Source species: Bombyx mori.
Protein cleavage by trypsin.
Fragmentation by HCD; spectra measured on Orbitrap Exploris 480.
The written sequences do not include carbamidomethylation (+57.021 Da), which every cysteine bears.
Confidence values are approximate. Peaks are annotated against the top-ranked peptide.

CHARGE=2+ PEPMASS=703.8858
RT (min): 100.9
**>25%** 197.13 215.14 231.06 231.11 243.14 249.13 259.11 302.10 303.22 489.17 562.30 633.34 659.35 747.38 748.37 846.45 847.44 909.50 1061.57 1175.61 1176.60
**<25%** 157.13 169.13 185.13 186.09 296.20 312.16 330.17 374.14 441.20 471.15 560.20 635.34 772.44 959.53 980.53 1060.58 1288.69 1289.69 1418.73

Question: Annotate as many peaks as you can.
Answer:
562.30,y6
659.35,y7
772.44,y8
909.50,y9
980.53,y10
197.13,b2
296.20,b3
635.34,b6
169.13,a2

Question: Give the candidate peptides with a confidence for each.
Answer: PVVMAHLPAGTSAR
ID confidence: almost certain, 99%
Alternatives: n/a

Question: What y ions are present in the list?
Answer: y6, y7, y8, y9 and y10.

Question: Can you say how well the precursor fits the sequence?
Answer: The calculated value is m/z 703.8823, and the resulting error is +5.0 ppm.